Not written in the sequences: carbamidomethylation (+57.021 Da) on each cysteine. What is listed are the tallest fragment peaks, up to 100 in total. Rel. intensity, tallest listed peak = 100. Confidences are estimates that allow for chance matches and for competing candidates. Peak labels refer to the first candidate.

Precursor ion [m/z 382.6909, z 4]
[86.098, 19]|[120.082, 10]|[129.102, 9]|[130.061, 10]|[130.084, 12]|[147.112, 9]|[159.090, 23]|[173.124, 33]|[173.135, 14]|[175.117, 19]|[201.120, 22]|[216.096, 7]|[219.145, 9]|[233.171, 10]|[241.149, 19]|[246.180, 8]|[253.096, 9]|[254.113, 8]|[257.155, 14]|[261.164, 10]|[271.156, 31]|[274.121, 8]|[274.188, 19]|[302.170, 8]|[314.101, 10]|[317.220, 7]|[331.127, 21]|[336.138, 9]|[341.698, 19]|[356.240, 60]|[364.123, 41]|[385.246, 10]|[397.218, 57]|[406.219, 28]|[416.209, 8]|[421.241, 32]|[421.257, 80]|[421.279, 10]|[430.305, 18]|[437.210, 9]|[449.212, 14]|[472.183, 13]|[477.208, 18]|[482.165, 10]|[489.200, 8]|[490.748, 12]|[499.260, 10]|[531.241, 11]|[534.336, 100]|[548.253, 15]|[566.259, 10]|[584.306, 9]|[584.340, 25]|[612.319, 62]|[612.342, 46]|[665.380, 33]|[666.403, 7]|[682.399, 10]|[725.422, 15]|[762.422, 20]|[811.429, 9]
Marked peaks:
mz,ion
147.11,y1 +K
246.18,y2 +V
317.22,y3 +A
430.31,y4 +L
682.40,y6 +DH
341.70,y6 2+
811.43,y7 +E
406.22,y7 2+
499.26,y8 2+ +W
201.12,b2 +SL
302.17,b3 +T
416.21,b4 +N
531.24,b5 +D
129.10,y1-H2O
130.08,y1-NH3
397.22,y7-H2O 2+
490.75,y8-NH3 2+
548.25,y9-NH3 2+
331.13,int TND
421.26,int HLAV
86.10,Imm-L/I
159.09,Imm-W
Call: SLTNDWEDHLAVK - 99%
Mods: none | Elemental formula: C67H102N18O23 | Error: -1.3 ppm | Share of listed intensity explained: 34% | Bond coverage: 10 of 12 | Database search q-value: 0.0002 | Order not shown by the fragments: S1-L2, D8-H9

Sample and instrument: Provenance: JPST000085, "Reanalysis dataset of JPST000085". Source species: Homo sapiens. Recorded for this sample: strain: 585A1 induced pluripotent stem cell line; material: cells. The digest was prepared with trypsin. Run on TripleTOF 5600.